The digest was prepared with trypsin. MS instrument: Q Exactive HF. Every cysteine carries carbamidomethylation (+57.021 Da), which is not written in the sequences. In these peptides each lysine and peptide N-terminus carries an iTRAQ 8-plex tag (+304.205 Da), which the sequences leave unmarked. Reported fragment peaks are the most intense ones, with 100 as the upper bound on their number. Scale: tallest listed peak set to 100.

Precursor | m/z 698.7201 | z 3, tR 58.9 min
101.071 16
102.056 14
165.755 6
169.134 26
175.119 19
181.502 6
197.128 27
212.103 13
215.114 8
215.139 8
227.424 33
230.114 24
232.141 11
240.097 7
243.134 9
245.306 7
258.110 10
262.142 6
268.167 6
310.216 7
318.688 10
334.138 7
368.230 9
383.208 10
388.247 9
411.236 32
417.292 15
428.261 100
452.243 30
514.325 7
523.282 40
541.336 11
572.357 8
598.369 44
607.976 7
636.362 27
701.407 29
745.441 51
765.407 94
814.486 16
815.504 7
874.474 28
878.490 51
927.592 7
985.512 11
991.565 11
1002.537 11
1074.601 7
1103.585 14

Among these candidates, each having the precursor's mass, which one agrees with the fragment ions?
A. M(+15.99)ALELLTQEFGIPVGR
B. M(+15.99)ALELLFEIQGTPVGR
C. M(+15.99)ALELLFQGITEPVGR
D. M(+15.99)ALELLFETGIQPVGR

A fits best. Matched b and y fragment ions: 15 for A, 10 for B, 10 for C and 10 for D.

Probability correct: 0.99
What each peak is: 175.119 is y1 +R; 232.141 is y2 +G; 428.261 is y4 +PV; 541.336 is y5 +I; 598.369 is y6 +G; 745.441 is y7 +F; 874.474 is y8 +E; 1002.537 is y9 +Q; 1103.585 is y10 +T; 452.243 is b1 +M(+15.99); 523.282 is b2 +A; 636.362 is b3 +L; 765.407 is b4 +E; 878.490 is b5 +L; 991.565 is b6 +L; 215.114 is y2-NH3; 411.236 is y4-NH3; 985.512 is y9-NH3; 701.407 is b4-CH4SO; 1074.601 is b7-H2O; 169.134 is int PV-CO; 197.128 is int PV; 212.103 is int TQ-H2O; 215.139 is int LT; 230.114 is int TQ; 240.097 is int QE-H2O; 243.134 is int LE; 258.110 is int QE; 334.138 is int EFG; 101.071 is immonium Q; 102.056 is immonium E